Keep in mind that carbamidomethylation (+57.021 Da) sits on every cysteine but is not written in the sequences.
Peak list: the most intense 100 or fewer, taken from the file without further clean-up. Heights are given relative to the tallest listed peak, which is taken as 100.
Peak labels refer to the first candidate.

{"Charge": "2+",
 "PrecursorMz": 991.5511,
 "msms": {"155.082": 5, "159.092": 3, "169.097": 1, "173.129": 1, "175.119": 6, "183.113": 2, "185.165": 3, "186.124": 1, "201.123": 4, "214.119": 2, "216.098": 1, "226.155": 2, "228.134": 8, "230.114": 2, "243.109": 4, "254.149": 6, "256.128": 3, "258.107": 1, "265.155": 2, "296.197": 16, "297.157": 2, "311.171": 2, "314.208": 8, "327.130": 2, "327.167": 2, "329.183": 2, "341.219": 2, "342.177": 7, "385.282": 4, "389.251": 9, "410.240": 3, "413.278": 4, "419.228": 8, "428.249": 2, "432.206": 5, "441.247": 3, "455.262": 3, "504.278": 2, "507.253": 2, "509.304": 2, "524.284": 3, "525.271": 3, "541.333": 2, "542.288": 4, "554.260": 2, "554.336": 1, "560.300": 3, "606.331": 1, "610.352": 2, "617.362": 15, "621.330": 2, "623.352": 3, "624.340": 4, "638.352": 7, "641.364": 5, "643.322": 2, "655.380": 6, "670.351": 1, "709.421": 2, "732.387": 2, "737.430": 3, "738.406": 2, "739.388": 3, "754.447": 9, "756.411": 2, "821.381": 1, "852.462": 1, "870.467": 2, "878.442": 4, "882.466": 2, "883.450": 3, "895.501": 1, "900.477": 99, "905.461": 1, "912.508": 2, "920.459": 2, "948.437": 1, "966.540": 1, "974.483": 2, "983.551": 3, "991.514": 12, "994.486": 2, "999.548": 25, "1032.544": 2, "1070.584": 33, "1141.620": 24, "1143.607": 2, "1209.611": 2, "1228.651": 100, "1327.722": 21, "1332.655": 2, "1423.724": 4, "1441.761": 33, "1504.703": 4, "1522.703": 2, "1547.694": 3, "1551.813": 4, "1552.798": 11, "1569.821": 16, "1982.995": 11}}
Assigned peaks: y1 +R at 175.119, y3 +TL at 389.251, y4 +D at 504.278, y5 +L at 617.362, y6 +D at 732.387, y8 +PA at 900.477, y9 +V at 999.548, y10 +A at 1070.584, y11 +A at 1141.620, y12 +S at 1228.651, y13 +V at 1327.722, y14 +N at 1441.761, y15 +Q at 1569.821, b2 +IS at 201.123, b3 +L at 314.208, b4 +V at 413.278, b5 +Q at 541.333, b6 +N at 655.380, b7 +V at 754.447, b9 +SA at 912.508, b10 +A at 983.551, y8-H2O at 882.466, y8-NH3 at 883.450, y15-H2O at 1551.813, y15-NH3 at 1552.798, b2-H2O at 183.113, b3-H2O at 296.197, b6-NH3 at 638.352, a2 at 173.129, a4 at 385.282, internal-PA at 169.097, internal-NV-CO at 186.124, internal-NV at 214.119, internal-VQ at 228.134, internal-SAA at 230.114, internal-QN at 243.109, internal-VSAA at 329.183, internal-LVQ at 341.219, internal-VQN at 342.177, internal-SLVQ at 428.249, internal-VQNV at 441.247, internal-LVQN at 455.262
Candidates: {"ISLVQNVSAAVPADLDTLR": 0.99}
Mods: none; Calculated monoisotopic mass: 1981.0844 Da; Mass error: +1.6 ppm; Protein match: Malonyl CoA-acyl carrier protein transacylase (fabD_1, A0A9P1VZF5); Position in protein: 227-245; Taxon: Pseudomonas aeruginosa; Measured neutral mass: 1981.088 Da; Order taken from the database: I1-S2, P12-A13, T17-L18

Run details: organism=Pseudomonas aeruginosa BWHPSA046. Recorded for this sample: strain: PAO1; material: total cell lysate; extract: streptavidin enrichment of desthiobiotin-clicked proteins. The protein sample was treated with trypsin for digestion. Which instrument? Q Exactive Plus. Peaks come from MaxQuant's processed lists, in which most multiply charged fragments are given as 1+.